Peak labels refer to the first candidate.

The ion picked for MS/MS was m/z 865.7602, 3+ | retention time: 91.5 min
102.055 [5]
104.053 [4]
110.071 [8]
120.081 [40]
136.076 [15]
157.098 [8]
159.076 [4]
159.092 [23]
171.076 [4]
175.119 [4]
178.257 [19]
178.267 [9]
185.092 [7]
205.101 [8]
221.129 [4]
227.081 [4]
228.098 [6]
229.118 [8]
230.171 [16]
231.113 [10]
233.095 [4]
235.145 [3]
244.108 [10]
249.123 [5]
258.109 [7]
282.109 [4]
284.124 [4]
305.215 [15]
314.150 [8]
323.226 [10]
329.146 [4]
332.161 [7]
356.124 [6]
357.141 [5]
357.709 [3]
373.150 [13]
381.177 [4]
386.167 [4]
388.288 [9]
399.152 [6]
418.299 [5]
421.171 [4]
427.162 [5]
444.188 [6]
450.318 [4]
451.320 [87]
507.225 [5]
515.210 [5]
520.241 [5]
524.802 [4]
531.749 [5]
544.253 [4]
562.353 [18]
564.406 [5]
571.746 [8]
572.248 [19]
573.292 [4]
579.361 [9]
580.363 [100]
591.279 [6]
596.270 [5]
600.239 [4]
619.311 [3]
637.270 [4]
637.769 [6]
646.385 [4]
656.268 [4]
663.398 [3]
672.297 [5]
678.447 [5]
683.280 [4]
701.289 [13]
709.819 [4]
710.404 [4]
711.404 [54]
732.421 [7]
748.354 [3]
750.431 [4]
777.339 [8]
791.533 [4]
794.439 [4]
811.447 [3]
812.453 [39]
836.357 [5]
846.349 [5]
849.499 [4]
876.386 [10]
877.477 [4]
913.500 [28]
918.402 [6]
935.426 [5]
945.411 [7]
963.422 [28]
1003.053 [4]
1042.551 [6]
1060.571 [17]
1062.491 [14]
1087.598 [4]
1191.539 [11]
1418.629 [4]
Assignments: 451.320: y1, 580.363: y2, 711.404: y3, 812.453: y4, 913.500: y5, 1060.571: y6, 244.108: b2, 373.150: b3, 444.188: b4, 572.248: b6, 701.289: b7, 963.422: b9, 1062.491: b10, 1191.539: b11, 562.353: y2-H2O, 794.439: y4-H2O, 1042.551: y6-H2O, 683.280: b7-H2O, 846.349: b8-H2O, 945.411: b9-H2O, 1418.629: b14-H2O, 544.253: a6, 935.426: a9, 157.098: int(GV), 159.076: int(TG), 205.101: int(TM-CO), 221.129: int(FT-CO), 229.118: int(VE), 231.113: int(FT-H2O), 233.095: int(TM), 249.123: int(FT), 258.109: int(GEA), 329.146: int(EAGA), 421.171: int(GAEY), 102.055: Imm-E, 104.053: Imm-M, 120.081: Imm-F, 136.076: Imm-Y, 159.092: Imm-W, 305.215: cleaved tag
Candidate peptides:
* WGEAGAEYVVESTGVFTTMEK(tmtpro) (confidence 0.99)
Formula: C110[13C]7H176N24[15N]2O38S; Intensity explained: 66%; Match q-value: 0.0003; Measured neutral mass: 2594.259 Da

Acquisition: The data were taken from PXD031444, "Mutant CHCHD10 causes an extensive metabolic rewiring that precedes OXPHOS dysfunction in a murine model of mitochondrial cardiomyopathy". Sampled organism(s): Mus musculus. Sample conditions: material: heart. Protease: trypsin. These are HCD spectra acquired on Orbitrap Fusion Lumos.